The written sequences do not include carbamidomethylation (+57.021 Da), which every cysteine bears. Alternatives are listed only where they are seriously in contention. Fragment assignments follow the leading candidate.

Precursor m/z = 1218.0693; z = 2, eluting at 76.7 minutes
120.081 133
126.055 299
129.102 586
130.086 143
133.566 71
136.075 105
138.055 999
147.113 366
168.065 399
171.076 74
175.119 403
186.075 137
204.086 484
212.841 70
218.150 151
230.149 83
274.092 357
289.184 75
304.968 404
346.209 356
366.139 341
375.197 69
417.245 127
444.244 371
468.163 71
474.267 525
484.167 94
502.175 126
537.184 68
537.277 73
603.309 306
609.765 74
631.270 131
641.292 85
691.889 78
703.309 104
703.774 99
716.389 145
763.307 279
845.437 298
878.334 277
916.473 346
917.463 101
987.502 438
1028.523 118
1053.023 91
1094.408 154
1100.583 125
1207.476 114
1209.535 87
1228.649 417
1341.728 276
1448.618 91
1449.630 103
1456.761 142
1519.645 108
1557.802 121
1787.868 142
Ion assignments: y(1) = 147.113, y(2) = 218.150, y(3) = 289.184, y(4) = 346.209, y(5) = 417.245, y(6) = 474.267, y(7) = 603.309, y(8) = 716.389, y(9) = 845.437, y(10) = 916.473, y(11) = 987.502, y(12) = 1100.583, y(14) = 1228.649, y(15) = 1341.728, y(16) = 1456.761, y(17) = 1557.802, y(19) = 1787.868, b(7) = 763.307, b(8) = 878.334, b(10) = 1094.408, b(11) = 1207.476, b(14) = 1448.618, y(1)-H2O = 129.102, y(1)-NH3 = 130.086, b(5)-H2O = 502.175, int(TK) = 230.149, b(14) isotope = 1449.630
Candidate: SEDSTKDDTDLGALAAEIEGAGAAK (99%)
Modified residues: none | Calculated monoisotopic mass: 2434.1347 Da | Explained intensity: 51% | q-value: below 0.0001 | Protein match: Eukaryotic translation initiation factor 5B (Eif5b, Q05D44) | Residues: 9-33 | Protein's organism: Mus musculus | Measured neutral mass: 2434.124 Da | Order taken from the database: S1-K6, G12-A13

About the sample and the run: Sample source (organism): Mus musculus. Digestion enzyme: trypsin. Fragmentation: HCD; instrument: Q Exactive HF.